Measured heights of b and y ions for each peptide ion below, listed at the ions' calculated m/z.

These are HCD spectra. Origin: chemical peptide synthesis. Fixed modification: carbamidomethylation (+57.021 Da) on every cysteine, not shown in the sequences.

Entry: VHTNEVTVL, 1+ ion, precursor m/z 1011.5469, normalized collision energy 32
{237.135, 86} b2
{338.182, 41} b3
{452.225, 16} b4
{581.268, 100} b5
{680.336, 64} b6
{781.384, 40} b7
{912.479, 10} y8

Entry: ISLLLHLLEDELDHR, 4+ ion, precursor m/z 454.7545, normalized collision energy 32
{156.593, 6} y2 2+
{175.119, 19} y1
{201.123, 37} b2
{214.106, 2} y3 2+
{270.648, 7} y4 2+
{312.178, 100} y2
{314.207, 9} b3
{335.169, 3} y5 2+
{392.683, 3} y6 2+
{426.214, 7} y10 3+
{427.205, 25} y3
{427.292, 2} b4
{457.204, 3} y7 2+
{463.909, 3} y11 3+
{501.604, 4} y12 3+
{513.746, 5} y8 2+
{539.298, 2} y13 3+
{540.289, 20} y4
{568.309, 2} y14 3+
{570.288, 5} y9 2+
{638.818, 30} y10 2+
{669.331, 12} y5
{677.434, 8} b6
{695.360, 12} y11 2+
{751.902, 13} y12 2+
{752.917, 4} b13 2+
{784.358, 18} y6
{790.519, 4} b7
{913.401, 18} y7
{1026.485, 26} y8
{1139.569, 17} y9
{1276.628, 1} y10

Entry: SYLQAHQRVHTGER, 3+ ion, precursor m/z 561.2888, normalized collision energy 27
{175.119, 6} y1
{251.103, 35} b2
{361.183, 2} y3
{364.187, 8} b3
{427.733, 7} y7 2+
{462.231, 5} y4
{491.762, 16} y8 2+
{492.754, 4} b8 2+
{542.288, 3} b9 2+
{560.292, 32} y9 2+
{563.282, 4} b5
{595.810, 51} y10 2+
{599.290, 3} y5
{610.818, 4} b10 2+
{659.840, 78} y11 2+
{661.342, 4} b11 2+
{698.358, 3} y6
{700.341, 5} b6
{716.382, 100} y12 2+
{754.374, 5} b13 2+
{828.400, 2} b7

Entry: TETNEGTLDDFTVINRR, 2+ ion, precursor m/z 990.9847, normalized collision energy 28
{175.119, 26} y1
{231.098, 12} b2
{331.220, 6} y2
{332.145, 4} b3
{510.783, 66} y8 2+
{558.347, 4} y4
{568.296, 4} y9 2+
{575.231, 17} b5
{624.838, 5} y10 2+
{675.362, 5} y11 2+
{703.873, 90} y12 2+
{733.300, 4} b7
{768.394, 5} y13 2+
{825.416, 7} y14 2+
{875.940, 82} y15 2+
{905.532, 100} y7
{961.411, 22} b9
{1020.559, 57} y8
{1076.438, 21} b10
{1135.585, 8} y9

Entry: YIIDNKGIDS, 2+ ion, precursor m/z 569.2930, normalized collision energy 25
{106.050, 2} y1
{221.077, 8} y2
{277.155, 42} b2
{390.239, 3} b3
{431.219, 5} y8 2+
{487.761, 2} y9 2+
{505.266, 2} b4
{516.772, 5} b9 2+
{519.277, 2} y5
{633.320, 9} y6
{748.347, 22} y7
{804.425, 2} b7
{861.431, 100} y8
{917.509, 8} b8
{974.515, 5} y9
{1032.536, 2} b9

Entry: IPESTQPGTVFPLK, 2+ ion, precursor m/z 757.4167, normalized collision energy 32
{147.113, 24} y1
{211.144, 27} b2
{260.197, 9} y2
{340.187, 12} b3
{357.250, 84} y3
{427.219, 6} b4
{429.758, 1} y8 2+
{504.318, 38} y4
{528.266, 3} b5
{603.386, 5} y5
{656.325, 15} b6
{700.875, 39} y13 2+
{704.434, 3} y6
{761.456, 6} y7
{858.508, 100} y8
{911.447, 3} b9
{986.567, 6} y9
{1010.515, 7} b10
{1087.615, 11} y10
{1157.584, 7} b11
{1174.647, 25} y11
{1303.689, 15} y12
{1400.742, 5} y13

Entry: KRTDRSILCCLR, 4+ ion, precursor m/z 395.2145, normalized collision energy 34
{175.119, 100} y1
{286.503, 3} b7 3+
{288.203, 66} y2
{304.636, 3} y4 2+
{324.198, 1} b8 3+
{329.193, 6} b5 2+
{372.709, 24} b6 2+
{429.251, 45} b7 2+
{448.234, 72} y3
{485.793, 46} b8 2+
{565.809, 10} b9 2+
{608.264, 37} y4
{721.348, 1} y5

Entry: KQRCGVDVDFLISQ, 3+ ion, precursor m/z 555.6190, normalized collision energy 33
{147.076, 59} y1
{234.108, 100} y2
{347.193, 3} y3
{422.708, 7} b7 2+
{472.243, 5} b8 2+
{529.756, 30} b9 2+
{603.290, 49} b10 2+
{630.314, 1} b5
{659.832, 49} b11 2+
{716.374, 7} b12 2+
{729.382, 2} b6
{759.890, 2} b13 2+
{844.409, 3} b7
{943.478, 1} b8
{1058.505, 3} b9